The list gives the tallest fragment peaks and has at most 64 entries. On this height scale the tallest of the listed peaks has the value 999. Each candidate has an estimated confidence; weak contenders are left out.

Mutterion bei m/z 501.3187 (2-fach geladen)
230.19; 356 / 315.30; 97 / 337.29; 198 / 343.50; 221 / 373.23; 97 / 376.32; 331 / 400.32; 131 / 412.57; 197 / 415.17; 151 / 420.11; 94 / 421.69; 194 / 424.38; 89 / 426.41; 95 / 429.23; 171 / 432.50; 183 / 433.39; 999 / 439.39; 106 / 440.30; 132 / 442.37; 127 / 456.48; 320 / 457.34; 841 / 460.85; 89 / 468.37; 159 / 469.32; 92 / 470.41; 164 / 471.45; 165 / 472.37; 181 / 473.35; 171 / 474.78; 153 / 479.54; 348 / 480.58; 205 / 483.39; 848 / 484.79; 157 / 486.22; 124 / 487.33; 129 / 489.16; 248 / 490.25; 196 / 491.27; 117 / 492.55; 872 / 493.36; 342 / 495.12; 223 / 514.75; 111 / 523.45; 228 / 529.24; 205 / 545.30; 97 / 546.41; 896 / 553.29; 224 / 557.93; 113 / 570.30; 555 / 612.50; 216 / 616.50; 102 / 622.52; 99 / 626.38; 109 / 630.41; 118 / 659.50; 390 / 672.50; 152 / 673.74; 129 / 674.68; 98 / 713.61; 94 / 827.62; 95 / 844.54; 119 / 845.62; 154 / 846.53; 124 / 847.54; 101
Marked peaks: 545.30 y_5, 457.34 b_2 +VK[TMT6plex], 659.50 b_4 +TT, 827.62 b_6 +AP, 439.39 b_2-H2O, 440.30 b_2-NH3, 492.55 precursor-H2O 2+
Proposed peptides:
1. VK[TMT6plex]TTAPR	50%
2. [TMT6plex]-IGVITNR	15%

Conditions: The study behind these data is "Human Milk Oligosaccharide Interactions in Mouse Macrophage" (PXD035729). The sample analysed here came from Mus musculus. The sample was digested using trypsin. Tandem mass spectra were obtained by CID. Fragments were measured at unit resolution, so match them within 0.5 m/z.